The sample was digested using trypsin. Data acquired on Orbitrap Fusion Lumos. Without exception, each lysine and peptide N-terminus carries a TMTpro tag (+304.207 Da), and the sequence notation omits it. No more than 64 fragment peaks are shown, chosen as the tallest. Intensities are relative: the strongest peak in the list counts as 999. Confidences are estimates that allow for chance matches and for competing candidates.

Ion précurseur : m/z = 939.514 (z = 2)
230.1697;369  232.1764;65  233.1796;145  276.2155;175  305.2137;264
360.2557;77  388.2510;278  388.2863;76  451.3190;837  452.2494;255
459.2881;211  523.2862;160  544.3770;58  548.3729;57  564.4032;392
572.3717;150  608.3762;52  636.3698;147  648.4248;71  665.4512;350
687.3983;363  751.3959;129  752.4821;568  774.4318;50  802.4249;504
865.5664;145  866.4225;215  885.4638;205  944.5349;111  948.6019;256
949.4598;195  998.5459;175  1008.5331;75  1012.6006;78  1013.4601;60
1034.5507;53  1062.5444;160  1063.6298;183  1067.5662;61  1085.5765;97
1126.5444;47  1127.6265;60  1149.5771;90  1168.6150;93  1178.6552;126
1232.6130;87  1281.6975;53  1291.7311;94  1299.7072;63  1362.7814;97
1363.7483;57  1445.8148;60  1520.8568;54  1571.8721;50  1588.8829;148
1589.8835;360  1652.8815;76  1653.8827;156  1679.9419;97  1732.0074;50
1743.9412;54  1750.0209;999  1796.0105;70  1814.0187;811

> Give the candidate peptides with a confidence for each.
M[+15.9949]ALDDM[+15.9949]ISTLK
Confidence: almost certain, 99%
Alternatives: -

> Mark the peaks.
305.21 = whole tag; 451.32 = y1; 452.25 = b1; 459.29 = b2-64; 523.29 = b2; 564.40 = y2; 572.37 = b3-64; 608.38 = a3; 636.37 = b3; 648.42 = y3-17; 665.45 = y3; 687.40 = b4-64; 751.40 = b4; 752.48 = y4; 802.42 = b5-64; 865.57 = y5; 866.42 = b5; 948.60 = y6-64; 949.46 = b6-64; 1012.60 = y6; 1013.46 = b6; 1062.54 = b7-64; 1063.63 = y7-64; 1126.54 = b7; 1127.63 = y7; 1149.58 = b8-64; 1178.66 = y8-64; 1362.78 = y10-64

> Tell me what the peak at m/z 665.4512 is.
Peak m/z 665.4512 -> y3: the last 3 residues (TLK), charge 1+.

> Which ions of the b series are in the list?
b1, b2, b3, b4, b5, b6 and b7.